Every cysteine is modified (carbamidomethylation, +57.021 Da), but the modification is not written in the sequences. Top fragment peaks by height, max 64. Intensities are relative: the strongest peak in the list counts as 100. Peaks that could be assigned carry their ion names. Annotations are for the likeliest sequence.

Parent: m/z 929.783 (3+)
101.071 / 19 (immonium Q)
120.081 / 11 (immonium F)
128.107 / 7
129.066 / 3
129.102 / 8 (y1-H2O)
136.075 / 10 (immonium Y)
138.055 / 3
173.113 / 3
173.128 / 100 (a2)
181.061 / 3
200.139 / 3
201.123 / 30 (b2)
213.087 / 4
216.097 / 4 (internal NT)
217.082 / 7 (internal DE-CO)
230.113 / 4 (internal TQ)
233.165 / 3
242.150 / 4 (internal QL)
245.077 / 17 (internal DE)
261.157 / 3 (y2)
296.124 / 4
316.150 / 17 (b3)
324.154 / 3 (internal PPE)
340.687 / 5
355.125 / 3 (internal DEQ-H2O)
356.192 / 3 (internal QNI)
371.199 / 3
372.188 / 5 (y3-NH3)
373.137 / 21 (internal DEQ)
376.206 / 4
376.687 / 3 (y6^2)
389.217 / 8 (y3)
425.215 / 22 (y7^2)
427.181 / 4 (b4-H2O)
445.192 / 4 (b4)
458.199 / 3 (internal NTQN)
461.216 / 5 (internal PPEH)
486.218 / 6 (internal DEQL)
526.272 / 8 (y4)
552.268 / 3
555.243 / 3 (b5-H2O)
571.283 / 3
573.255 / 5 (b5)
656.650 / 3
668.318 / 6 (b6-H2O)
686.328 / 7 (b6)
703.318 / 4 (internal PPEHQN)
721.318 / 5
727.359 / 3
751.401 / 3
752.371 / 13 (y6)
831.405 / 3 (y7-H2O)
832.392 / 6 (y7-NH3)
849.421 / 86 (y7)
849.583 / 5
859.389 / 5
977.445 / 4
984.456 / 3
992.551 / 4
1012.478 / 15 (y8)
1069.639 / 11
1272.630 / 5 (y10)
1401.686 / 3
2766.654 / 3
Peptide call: TVDEQLMNTQNIQFLYPPEHQNK, 99%
Formula: C122H187N33O40S; Monoisotopic mass: 2786.3334 Da; Explained intensity: 83%; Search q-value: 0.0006; Protein: Complement factor H (cfhl5, A0ABM3CBB4); Location: 352-374; Taxon: Salmo salar; Measured neutral mass: 2786.327 Da; Residues whose order the peaks leave open: T1-V2, M7-Q13, F14-L15, P18-E19, N22-K23

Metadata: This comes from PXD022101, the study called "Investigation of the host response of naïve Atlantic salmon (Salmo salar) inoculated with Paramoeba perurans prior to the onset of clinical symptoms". The sample derives from Salmo salar. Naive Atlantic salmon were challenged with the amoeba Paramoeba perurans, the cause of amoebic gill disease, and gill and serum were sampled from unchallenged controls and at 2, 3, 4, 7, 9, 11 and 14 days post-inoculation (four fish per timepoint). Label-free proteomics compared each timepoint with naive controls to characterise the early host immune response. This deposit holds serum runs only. Sample conditions: material: blood serum. Protease for the digest: trypsin. Run on Q Exactive, fragmented with HCD.